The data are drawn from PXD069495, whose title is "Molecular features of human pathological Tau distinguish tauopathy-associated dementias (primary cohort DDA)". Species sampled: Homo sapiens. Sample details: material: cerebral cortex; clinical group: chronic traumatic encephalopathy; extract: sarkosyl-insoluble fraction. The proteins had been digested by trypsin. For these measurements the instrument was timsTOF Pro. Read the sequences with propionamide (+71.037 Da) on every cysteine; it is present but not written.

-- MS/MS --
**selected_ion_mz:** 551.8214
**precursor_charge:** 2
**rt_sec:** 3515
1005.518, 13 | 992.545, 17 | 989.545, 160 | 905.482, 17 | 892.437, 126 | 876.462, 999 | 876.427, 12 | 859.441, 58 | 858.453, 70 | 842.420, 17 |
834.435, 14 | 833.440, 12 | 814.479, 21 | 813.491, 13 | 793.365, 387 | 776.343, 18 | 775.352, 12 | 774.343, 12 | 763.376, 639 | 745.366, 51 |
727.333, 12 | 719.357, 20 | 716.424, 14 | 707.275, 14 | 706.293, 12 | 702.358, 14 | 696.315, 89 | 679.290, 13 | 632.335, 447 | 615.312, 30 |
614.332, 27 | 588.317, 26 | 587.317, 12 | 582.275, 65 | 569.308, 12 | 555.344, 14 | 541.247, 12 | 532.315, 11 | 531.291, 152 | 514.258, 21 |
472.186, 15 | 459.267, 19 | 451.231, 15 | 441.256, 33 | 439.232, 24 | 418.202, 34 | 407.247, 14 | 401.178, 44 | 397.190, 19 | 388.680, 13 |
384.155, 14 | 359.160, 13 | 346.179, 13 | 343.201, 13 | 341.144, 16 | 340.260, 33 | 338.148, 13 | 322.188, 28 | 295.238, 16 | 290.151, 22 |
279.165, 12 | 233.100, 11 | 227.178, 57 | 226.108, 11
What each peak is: [(418.202, "y3"), (531.291, "y4"), (632.335, "y5"), (763.376, "y6"), (876.462, "y7"), (989.545, "y8"), (227.178, "b2"), (340.260, "b3"), (813.491, "b7"), (401.178, "y3-NH3"), (514.258, "y4-NH3"), (614.332, "y5-H2O"), (615.312, "y5-NH3"), (745.366, "y6-H2O"), (858.453, "y7-H2O"), (859.441, "y7-NH3"), (343.201, "int TLQ"), (346.179, "int LMT"), (459.267, "int ILMT")]
Sequence: IILMTLQDR (confidence 0.99)
Modifications: none | Formula: C48H87N13O14S | Monoisotopic mass: 1101.6216 Da | Precursor mass error: +6.0 ppm | Source protein: NADP-dependent malic enzyme, mitochondrial (ME3, Q16798) | Position in protein: 108-116 | Taxon: Homo sapiens | Specificity: one end was not made by the enzyme